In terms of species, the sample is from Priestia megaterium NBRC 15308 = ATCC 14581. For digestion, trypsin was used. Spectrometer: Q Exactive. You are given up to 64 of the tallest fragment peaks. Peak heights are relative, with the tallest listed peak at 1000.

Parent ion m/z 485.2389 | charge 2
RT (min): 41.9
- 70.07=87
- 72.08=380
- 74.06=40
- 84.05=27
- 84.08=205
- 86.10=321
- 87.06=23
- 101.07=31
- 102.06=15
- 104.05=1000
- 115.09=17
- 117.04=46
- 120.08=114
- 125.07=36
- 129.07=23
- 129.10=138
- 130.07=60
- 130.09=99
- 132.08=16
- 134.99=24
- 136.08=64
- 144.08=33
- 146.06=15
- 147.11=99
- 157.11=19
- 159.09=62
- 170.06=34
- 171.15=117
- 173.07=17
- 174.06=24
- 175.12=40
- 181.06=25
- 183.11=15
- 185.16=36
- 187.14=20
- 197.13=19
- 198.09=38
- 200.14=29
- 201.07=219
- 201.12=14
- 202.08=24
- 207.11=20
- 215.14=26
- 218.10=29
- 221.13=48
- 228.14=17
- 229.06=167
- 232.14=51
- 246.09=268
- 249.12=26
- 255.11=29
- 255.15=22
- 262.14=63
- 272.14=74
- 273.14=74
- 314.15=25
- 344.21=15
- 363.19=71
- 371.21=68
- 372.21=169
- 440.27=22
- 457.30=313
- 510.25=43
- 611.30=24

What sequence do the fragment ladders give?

Given a precursor m/z of 485.2389 and a charge of 2+, the neutral mass equals 968.463 Da.

For the y series, read from the C-terminus and start from water plus a proton (19.018):
y1 147.11: +128.09 = K
y2 262.14: +115.03 = D
y3 363.19: +101.05 = T
y4 510.25: +147.06 = F
y5 611.30: +101.05 = T
The last y ion falls 358.17 short of MH+, which corresponds to an unassigned stretch

These steps get as far as [358.17 Da]TFTDK, leaving the gaps open.

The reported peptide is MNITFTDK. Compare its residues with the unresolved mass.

358.17 = MNI (calculated 358.167)
Calculated mass 968.464 Da; observed 968.463 Da.

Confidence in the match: high
Interpreted peaks: imm M 104.05; imm L/I 86.10; b2 246.09; imm K-NH3 84.08; b2-NH3 229.06; y1-H2O 129.10; imm F 120.08; y1 147.11; y1-NH3 130.09; y3 363.19; y2 262.14; int TF-CO 221.13; y4 510.25; imm T 74.06; int NI-CO 200.14; a2 218.10; int TF 249.12; int IT 215.14; y5 611.30; imm N 87.06; int IT-CO 187.14; int IT-H2O 197.13; int NI 228.14